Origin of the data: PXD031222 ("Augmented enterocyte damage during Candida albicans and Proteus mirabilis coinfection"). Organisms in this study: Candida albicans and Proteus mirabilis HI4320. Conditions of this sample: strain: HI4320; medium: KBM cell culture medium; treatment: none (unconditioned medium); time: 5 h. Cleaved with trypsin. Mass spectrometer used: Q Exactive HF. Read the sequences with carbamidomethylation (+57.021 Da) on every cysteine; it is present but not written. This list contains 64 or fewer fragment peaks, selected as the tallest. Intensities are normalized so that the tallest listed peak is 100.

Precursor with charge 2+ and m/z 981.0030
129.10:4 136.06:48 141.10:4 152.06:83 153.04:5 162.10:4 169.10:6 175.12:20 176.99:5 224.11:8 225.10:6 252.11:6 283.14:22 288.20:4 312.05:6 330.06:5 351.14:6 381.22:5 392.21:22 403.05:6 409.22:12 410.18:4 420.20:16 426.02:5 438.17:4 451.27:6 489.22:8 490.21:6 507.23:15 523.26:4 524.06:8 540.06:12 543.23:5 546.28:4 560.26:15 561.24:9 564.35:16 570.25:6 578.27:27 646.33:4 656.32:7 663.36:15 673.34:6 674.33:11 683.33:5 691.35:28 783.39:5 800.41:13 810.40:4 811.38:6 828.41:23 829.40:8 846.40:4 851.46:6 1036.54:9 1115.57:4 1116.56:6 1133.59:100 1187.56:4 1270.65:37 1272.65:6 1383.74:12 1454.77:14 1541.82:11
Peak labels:
175.12 y1
288.20 y2
451.27 y3
564.35 y4
851.46 y7
1036.54 y9
1133.59 y10
1270.65 y11
1383.74 y12
1454.77 y13
1541.82 y14
169.10 b2
283.14 b3
420.20 b4
507.23 b5
578.27 b6
691.35 b7
828.41 b8
1115.57 y10-H2O
1116.56 y10-NH3
489.22 b5-H2O
490.21 b5-NH3
560.26 b6-H2O
561.24 b6-NH3
673.34 b7-H2O
674.33 b7-NH3
810.40 b8-H2O
811.38 b8-NH3
141.10 a2
392.21 a4
663.36 a7
800.41 a8
224.11 internal NH-CO
225.10 internal HS
252.11 internal NH
409.22 internal HSAL
410.18 internal ANHS
570.25 internal PGQSAE
Assignment: PANHSALHPGQSAEIYLR, near certain, 99%
PTMs: none; Molecular formula: C86H133N27O26; Error: -0.0 ppm; Backbone bonds with an ion: 13 of 17; From protein: Phenylalanine--tRNA ligase beta subunit (pheT, B4ETL1); Order not fixed by the main ion series: P1-A2, G10-Q11, S12-E14